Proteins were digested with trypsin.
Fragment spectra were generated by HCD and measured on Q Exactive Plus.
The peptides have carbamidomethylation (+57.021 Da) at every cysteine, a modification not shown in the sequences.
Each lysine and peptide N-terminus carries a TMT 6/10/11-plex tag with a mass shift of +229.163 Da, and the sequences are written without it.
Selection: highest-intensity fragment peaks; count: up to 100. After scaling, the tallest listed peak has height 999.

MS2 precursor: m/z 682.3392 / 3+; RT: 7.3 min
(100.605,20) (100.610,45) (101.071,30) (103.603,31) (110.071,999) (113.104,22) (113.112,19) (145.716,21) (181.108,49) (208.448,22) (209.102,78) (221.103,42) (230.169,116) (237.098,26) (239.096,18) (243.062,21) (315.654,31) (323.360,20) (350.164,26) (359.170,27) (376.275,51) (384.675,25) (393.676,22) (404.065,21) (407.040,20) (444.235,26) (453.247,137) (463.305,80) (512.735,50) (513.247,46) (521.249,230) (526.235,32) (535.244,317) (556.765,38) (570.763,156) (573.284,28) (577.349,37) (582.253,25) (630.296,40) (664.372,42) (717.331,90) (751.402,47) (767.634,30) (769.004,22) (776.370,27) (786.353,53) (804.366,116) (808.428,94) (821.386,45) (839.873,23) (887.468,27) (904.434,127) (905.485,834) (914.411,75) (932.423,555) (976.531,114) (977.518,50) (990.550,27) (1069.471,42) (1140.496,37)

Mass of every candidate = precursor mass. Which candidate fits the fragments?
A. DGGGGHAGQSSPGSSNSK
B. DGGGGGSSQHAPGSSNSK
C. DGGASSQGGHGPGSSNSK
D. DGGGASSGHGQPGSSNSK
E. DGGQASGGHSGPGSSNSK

B
The matched b and y ions number 10 for A, 17 for B, 9 for C, 9 for D and 9 for E.

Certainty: near certain, 99%
Peaks accounted for:
| m/z | ion |
|---|---|
| 101.071 | imm. Q |
| 110.071 | imm. H |
| 181.108 | internal HA-CO |
| 209.102 | internal HA |
| 230.169 | whole tag |
| 376.275 | y1 |
| 444.235 | y7-H2O++ |
| 453.247 | y7++ |
| 463.305 | y2 |
| 526.235 | b10-H2O++ |
| 535.244 | b10++ |
| 570.763 | b11++ |
| 573.284 | b5 |
| 577.349 | y3 |
| 630.296 | b6 |
| 664.372 | y4 |
| 717.331 | b7 |
| 751.402 | y5 |
| 776.370 | a8 |
| 786.353 | b8-H2O |
| 804.366 | b8 |
| 808.428 | y6 |
| 887.468 | y7-H2O |
| 904.434 | a9 |
| 905.485 | y7 |
| 914.411 | b9-H2O |
| 932.423 | b9 |
| 976.531 | y8 |
| 1069.471 | b10 |